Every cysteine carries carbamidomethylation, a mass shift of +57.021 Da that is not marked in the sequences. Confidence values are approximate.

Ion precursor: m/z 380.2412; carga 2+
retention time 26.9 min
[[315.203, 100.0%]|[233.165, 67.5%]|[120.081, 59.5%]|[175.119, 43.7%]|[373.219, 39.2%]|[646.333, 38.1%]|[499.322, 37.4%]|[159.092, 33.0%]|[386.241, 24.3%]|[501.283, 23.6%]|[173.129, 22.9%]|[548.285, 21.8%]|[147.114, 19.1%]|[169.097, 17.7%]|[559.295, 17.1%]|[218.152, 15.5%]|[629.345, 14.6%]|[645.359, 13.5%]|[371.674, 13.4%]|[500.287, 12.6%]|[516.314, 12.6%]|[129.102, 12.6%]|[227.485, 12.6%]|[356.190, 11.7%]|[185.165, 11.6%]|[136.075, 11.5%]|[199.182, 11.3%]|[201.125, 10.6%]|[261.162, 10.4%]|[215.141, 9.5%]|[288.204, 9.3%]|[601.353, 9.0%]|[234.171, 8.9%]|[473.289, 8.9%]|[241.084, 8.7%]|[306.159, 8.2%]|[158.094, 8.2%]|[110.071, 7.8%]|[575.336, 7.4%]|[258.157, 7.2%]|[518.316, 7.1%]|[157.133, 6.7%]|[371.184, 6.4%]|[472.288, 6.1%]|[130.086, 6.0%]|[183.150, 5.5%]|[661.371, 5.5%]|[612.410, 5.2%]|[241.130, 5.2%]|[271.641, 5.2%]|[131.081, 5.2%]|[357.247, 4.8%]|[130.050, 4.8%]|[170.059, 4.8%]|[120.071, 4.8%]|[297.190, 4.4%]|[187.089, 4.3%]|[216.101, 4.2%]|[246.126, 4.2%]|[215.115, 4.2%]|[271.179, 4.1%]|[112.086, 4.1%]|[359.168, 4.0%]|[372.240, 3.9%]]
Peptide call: FILAPAK
Reliability: very high
Runners-up: none
Modifications: none
Elemental formula: C38H62N8O8
Calculated monoisotopic mass: 758.4691 Da
Precursor mass error: -1.6 ppm
Matched intensity: 39%
Bonds covered: 6 of 6
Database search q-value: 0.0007
Observed mass: 758.468 Da
Order not fixed by the main ion series: none
Peak annotations: 120.08 [imm F] | 129.10 [y1-H2O] | 130.09 [y1-NH3] | 147.11 [y1] | 201.13 [y2-NH3] | 218.15 [y2] | 233.17 [a2] | 261.16 [b2] | 315.20 [y3] | 386.24 [y4] | 499.32 [y5] | 612.41 [y6]

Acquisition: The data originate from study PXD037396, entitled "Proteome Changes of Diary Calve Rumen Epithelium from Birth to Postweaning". Sample from Bos taurus. Sample conditions: strain: Holstein; material: rumen epithelium. Digest: trypsin. The instrument was Q Exactive HF, and the fragmentation method was HCD.